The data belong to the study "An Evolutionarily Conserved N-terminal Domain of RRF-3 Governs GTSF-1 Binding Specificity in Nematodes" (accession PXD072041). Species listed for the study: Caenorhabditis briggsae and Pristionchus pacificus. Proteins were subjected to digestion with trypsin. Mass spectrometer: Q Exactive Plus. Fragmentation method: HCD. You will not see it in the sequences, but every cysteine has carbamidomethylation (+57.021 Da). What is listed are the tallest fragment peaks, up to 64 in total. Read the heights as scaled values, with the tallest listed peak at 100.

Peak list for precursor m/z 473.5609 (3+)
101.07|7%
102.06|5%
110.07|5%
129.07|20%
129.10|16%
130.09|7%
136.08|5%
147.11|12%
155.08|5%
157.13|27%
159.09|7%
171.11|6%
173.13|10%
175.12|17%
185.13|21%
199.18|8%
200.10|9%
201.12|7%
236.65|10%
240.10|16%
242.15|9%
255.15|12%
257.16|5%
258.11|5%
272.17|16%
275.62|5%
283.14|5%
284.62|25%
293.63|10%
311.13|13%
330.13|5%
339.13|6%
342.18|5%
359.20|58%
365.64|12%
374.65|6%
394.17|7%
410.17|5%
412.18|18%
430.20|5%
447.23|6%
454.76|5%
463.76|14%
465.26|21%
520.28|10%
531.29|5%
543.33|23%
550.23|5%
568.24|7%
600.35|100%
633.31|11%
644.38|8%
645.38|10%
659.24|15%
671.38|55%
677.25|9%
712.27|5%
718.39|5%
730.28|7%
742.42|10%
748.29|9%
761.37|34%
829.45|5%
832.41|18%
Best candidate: EQATCSAAGAISPR, 0.99
Modifications: only the fixed ones
Calculated monoisotopic mass: 1417.6620 Da
Matched intensity: 61%
Protein: Basement membrane-specific heparan sulfate proteoglycan core protein (WBGene00099475, A0A8R1YA67)
Position in protein: 1588-1601
Precursor neutral mass: 1417.661 Da
Stretches of unproven order: E1-Q2, A3-T4
Peak annotations: 600.35 (y6+), 359.20 (y3+), 671.38 (y7+), 157.13 (int AI-CO), 543.33 (y5+), 185.13 (int AI), 129.07 (int AG), 412.18 (b4-H2O+), 175.12 (y1+), 272.17 (y2+), 240.10 (b2-H2O+), 659.24 (b6-H2O+), 311.13 (b3-H2O+), 255.15 (y2-NH3+), 173.13 (int IS-CO), 742.42 (y8+), 236.65 (y4++), 242.15 (int GAI), 200.10 (int QA), 748.29 (b7+), 677.25 (b6+), 101.07 (immonium Q), 201.12 (int IS), 730.28 (b7-H2O+), 258.11 (b2+), 342.18 (y3-NH3+), 102.06 (a1+), 430.20 (b4+), 829.45 (y9+)